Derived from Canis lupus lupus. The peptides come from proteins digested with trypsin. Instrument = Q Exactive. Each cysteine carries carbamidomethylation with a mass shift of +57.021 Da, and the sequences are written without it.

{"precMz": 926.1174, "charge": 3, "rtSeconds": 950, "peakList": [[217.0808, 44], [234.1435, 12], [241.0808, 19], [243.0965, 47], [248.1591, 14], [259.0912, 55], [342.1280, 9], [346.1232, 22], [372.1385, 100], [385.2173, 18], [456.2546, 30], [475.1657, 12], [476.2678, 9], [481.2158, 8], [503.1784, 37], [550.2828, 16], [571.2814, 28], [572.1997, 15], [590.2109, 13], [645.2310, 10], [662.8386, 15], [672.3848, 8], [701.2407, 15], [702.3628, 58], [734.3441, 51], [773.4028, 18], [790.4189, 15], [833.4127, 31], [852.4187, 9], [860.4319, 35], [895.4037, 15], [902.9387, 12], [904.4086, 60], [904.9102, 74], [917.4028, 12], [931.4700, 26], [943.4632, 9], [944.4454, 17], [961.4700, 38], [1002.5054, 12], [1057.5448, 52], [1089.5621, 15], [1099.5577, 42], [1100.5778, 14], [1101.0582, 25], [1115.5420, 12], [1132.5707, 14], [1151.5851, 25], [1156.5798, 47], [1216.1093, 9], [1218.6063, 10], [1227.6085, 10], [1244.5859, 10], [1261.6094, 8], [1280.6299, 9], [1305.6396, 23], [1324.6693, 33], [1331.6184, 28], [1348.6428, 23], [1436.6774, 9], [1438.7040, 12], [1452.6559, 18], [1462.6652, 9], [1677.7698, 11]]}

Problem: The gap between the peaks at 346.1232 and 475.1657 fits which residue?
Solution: Gap of 129.0425 observed, consistent with residue mass 129.0426 for glutamate (E).

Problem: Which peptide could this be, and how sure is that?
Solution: SEEETSPLVTHQNPAGPAASAPELESK (prob. 0.99)

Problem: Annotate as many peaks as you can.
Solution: 217.0808 is b2 | 234.1435 is y2 | 241.0808 is EE-H2O internal | 259.0912 is EE internal | 346.1232 is b3 | 475.1657 is b4 | 476.2678 is y4 | 481.2158 is THQN internal | 550.2828 is y11++ | 645.2310 is b6-H2O | 662.8386 is y14++ | 702.3628 is y6 | 773.4028 is y7 | 852.4187 is y17++ | 860.4319 is y8 | 902.9387 is y18++ | 931.4700 is y9 | 943.4632 is y19-H2O++ | 1002.5054 is y10 | 1057.5448 is y21++ | 1099.5577 is y11 | 1101.0582 is y22++ | 1151.5851 is y23++ | 1156.5798 is y12 | 1216.1093 is y24++ | 1227.6085 is y13 | 1280.6299 is y25++ | 1324.6693 is y14 | 1438.7040 is y15 | 1452.6559 is b13 | 1677.7698 is b16

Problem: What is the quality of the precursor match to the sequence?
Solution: The computed m/z is 926.1139; the error is therefore +3.8 ppm.